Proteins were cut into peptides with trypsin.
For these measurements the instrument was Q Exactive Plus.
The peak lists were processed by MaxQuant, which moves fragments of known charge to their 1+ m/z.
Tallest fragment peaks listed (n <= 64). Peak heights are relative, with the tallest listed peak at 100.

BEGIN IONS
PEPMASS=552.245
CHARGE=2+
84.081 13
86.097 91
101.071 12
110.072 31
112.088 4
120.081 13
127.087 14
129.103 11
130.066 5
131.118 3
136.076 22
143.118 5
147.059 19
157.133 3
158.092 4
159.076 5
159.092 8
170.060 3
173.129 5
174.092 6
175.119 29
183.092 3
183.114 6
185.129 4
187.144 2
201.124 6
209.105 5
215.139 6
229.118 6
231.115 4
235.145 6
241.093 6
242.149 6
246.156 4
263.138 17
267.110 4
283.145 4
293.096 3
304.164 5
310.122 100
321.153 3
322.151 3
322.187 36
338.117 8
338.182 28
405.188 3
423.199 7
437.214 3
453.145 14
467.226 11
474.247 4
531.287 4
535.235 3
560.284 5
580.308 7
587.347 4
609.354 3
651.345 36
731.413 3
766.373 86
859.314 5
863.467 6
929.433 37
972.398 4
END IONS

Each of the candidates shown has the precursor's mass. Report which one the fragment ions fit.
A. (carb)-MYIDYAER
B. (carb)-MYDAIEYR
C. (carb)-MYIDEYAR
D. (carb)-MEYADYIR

Answer: B

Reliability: strong, 85%
Annotated peaks:
| m/z | ion |
|---|---|
| 86.097 | imm(L/I) |
| 112.088 | imm(R-17) |
| 136.076 | imm(Y) |
| 147.059 | a1 |
| 157.133 | int(AI-28) |
| 158.092 | y1-17 |
| 175.119 | y1 |
| 185.129 | int(AI) |
| 310.122 | a2 |
| 321.153 | y2-17 |
| 338.117 | b2 |
| 338.182 | y2 |
| 453.145 | b3 |
| 467.226 | y3 |
| 580.308 | y4 |
| 651.345 | y5 |
| 766.373 | y6 |
| 929.433 | y7 |